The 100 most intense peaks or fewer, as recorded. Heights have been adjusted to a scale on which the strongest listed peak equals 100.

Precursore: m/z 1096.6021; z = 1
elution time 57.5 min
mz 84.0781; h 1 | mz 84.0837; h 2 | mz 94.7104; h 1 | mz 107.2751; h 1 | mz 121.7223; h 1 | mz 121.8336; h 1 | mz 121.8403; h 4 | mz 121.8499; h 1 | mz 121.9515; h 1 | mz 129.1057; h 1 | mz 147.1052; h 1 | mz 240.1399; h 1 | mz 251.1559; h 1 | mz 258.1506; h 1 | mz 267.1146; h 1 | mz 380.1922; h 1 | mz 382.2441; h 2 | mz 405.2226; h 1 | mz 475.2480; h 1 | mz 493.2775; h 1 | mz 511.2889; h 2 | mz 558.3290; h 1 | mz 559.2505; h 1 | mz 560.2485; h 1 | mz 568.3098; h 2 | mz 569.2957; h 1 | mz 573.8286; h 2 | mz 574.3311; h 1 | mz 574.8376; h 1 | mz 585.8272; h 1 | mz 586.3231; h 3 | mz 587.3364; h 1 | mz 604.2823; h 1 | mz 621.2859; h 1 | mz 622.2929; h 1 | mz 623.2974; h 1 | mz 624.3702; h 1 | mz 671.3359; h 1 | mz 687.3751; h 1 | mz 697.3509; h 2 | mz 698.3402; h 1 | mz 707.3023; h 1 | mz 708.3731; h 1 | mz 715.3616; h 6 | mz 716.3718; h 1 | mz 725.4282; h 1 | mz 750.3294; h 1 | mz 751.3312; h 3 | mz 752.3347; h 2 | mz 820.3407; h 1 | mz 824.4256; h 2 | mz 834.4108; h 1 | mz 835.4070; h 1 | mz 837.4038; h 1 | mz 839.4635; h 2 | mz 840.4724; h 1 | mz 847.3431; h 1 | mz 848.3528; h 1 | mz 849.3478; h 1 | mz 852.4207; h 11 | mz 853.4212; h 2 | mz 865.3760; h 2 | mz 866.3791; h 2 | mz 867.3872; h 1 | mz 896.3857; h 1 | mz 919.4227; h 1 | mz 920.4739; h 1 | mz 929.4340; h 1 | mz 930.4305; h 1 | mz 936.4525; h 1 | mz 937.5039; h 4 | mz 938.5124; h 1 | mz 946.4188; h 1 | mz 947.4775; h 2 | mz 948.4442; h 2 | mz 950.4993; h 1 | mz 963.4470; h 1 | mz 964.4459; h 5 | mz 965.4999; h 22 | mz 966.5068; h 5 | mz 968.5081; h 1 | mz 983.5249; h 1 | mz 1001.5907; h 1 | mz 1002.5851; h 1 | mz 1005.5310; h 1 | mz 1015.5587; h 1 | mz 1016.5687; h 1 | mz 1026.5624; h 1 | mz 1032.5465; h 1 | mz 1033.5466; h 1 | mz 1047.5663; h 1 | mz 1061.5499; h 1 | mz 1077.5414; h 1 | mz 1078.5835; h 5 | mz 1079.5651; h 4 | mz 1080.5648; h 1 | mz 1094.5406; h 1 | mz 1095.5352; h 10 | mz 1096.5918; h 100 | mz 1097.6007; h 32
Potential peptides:
  KENTIEHLL, very high
PTMs: none
Calculated monoisotopic mass: 1095.5924 Da
Explained intensity: 27%
Backbone bonds with an ion: 8 of 8
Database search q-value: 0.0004
Fragment assignments: int. IEH = 380.1922, y3+ = 382.2441, y4-H2O+ = 493.2775, y4+ = 511.2889, a5+ = 558.3290, b5-H2O+ = 568.3098, b5-NH3+ = 569.2957, b5+ = 586.3231, y5+ = 624.3702, b6-H2O+ = 697.3509, b6-NH3+ = 698.3402, b6+ = 715.3616, y6+ = 725.4282, a7+ = 824.4256, b7-H2O+ = 834.4108, b7-H2O+ iso1 = 835.4070, y7+ = 839.4635, y7+ iso1 = 840.4724, b7+ = 852.4207, b7+ iso1 = 853.4212, y8-H2O+ = 950.4993, b8+ = 965.4999, b8+ iso1 = 966.5068, y8+ = 968.5081, precursor-H2O+ = 1078.5835, precursor-NH3+ = 1079.5651, precursor-NH3+ iso1 = 1080.5648

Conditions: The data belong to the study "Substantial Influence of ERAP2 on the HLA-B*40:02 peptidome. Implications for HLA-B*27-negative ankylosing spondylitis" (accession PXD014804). Organism of origin: Homo sapiens. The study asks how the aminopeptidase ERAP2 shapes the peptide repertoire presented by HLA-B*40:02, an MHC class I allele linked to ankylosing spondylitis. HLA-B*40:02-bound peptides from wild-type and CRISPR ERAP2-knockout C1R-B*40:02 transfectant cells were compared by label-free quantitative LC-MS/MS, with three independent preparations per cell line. Sample conditions: strain: HMy2.C1R transfected with HLA-B*40:02; material: B lymphoblastoid cells; extract: HLA class I-bound peptides (W6/32 immunoaffinity, acid elution). No protease step here; the peptides were measured undigested. Fragmentation: HCD; instrument: Q Exactive.